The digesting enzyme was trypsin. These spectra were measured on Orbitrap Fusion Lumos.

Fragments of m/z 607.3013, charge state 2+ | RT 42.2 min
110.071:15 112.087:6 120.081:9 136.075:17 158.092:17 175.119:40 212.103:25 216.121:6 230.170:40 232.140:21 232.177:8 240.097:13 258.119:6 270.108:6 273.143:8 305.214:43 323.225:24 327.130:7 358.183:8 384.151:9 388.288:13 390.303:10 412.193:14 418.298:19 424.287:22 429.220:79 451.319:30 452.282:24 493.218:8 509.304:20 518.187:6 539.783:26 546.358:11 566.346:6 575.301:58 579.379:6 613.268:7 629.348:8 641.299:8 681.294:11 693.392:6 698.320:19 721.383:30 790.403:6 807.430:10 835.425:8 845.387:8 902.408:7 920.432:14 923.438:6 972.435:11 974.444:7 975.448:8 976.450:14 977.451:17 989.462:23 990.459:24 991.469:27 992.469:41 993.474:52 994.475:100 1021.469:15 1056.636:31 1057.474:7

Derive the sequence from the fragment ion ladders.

A neutral mass of 1212.588 Da follows from the precursor at m/z 607.3013 with charge 2+.

Starting from water plus a proton (19.018), the y series reads from the C-terminus:
y1 175.119: +156.101 = R
y2 232.140: +57.021 = G
y4 493.218: +261.078 = a gap, perhaps C(+57.02) + T, or M(+15.99) + N
Remainder from the last y ion to MH+: 720.38 = unidentified residues

The b-ion series, read from the N-terminus, with a start of 1.007 (one proton):
b1 452.282: +451.275 = F with the terminal +304.21
b2 509.304: +57.022 = G
b4 721.383: +212.079 = a gap, perhaps D + P
b5 835.425: +114.042 = N
Between the last b ion and the whole peptide (MH+ - H2O): 360.16 = unidentified residues

The complement of y 232.140 lies 147.04 from b 835.425: M(+15.99)

From these steps alone: (+304.21)-FG<212.079>NM(+15.99)GR.

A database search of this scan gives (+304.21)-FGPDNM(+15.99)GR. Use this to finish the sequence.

- PD: calculated 212.080, observed 212.079
Peptide mass: 1212.588 Da (calculated).

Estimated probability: 0.99
Labelled peaks: 112.087 -> Imm-R-NH3, 120.081 -> Imm-F, 158.092 -> y1-NH3, 175.119 -> y1, 232.140 -> y2, 305.214 -> intact tag, 424.287 -> a1, 429.220 -> y4-CH4SO, 452.282 -> b1, 493.218 -> y4, 509.304 -> b2, 575.301 -> precursor-CH4SO 2+, 641.299 -> y6-CH4SO, 693.392 -> a4, 698.320 -> y7-CH4SO, 721.383 -> b4, 807.430 -> a5, 835.425 -> b5, 1021.469 -> b7-H2O